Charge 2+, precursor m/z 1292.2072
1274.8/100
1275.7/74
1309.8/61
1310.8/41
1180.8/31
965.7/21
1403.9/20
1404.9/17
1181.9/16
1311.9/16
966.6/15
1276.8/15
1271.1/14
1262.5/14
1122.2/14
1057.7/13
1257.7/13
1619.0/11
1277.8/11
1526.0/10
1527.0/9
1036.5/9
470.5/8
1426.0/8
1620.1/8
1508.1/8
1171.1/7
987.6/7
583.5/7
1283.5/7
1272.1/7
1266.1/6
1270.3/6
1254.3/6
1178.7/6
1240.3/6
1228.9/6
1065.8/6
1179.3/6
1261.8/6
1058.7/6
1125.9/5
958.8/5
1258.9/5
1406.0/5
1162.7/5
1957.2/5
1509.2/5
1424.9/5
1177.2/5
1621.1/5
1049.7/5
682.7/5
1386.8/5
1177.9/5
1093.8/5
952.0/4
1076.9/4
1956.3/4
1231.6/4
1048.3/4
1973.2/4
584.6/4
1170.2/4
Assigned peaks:
y4 470.5
y6 682.7
y8 965.7
y9 1093.8
y10 1180.8
y11 1309.8
y12 1424.9
y13 1526.0
y16 2+ 958.8
y18 2+ 1036.5
y21 2+ 1178.7
b10 1058.7
b12 1274.8
b13 1403.9
b15 1619.0
b19 2+ 1057.7
y10-H2O 1162.7
b12-NH3 1257.7
b13-NH3 1386.8
precursor-H2O 2+ 1283.5
y8 isotope 966.6
y10 isotope 1181.9
b12 isotope 1275.7
y11 isotope 1310.8
b13 isotope 1404.9
y13 isotope 1527.0
b15 isotope 1620.1
Leading candidate: KVNLGVGAYRTDESQPWVLPVVR
ID confidence: confident
PTMs: none; Formula: C117H187N33O33; Precursor mass error: +1.1 ppm; Share of listed intensity explained: 67%; Cleavages seen: 11 of 22; Observed mass: 2582.400 Da

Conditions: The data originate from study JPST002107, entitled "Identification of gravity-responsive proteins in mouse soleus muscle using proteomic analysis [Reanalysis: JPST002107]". Material from Mus musculus was analysed. Proteins were proteolysed with trypsin. How were the spectra acquired? On LTQ Orbitrap Elite, using CID. MS2 resolution: low (0.5 m/z tolerance).